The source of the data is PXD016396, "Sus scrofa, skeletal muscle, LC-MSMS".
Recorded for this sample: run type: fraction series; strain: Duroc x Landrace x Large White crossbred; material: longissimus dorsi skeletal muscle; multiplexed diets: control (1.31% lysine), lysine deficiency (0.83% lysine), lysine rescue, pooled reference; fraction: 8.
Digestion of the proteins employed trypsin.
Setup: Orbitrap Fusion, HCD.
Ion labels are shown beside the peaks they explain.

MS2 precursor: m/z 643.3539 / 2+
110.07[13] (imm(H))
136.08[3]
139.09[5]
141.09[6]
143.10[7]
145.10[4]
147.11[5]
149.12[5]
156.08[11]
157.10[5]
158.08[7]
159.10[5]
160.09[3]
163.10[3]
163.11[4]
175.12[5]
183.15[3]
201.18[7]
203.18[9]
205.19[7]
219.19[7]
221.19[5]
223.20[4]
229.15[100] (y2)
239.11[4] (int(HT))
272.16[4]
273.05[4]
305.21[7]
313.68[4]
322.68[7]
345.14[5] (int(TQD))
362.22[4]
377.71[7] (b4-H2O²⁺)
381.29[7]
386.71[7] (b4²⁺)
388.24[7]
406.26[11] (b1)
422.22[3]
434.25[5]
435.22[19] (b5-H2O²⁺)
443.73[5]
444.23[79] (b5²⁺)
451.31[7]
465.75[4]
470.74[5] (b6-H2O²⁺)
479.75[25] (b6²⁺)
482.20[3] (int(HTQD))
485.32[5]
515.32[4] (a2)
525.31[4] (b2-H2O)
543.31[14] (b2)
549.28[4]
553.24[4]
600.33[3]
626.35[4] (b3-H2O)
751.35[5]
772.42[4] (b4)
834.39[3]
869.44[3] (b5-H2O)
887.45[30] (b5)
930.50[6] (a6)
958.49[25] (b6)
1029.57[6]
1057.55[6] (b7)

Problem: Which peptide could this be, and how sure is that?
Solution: [iTRAQ8plex]-THTQDAVPL (confidence 0.98)

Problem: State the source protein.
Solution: Fumarate hydratase, mitochondrial (FH, P10173), residues 236 to 244; the same sequence is also encoded elsewhere (other genes: 6).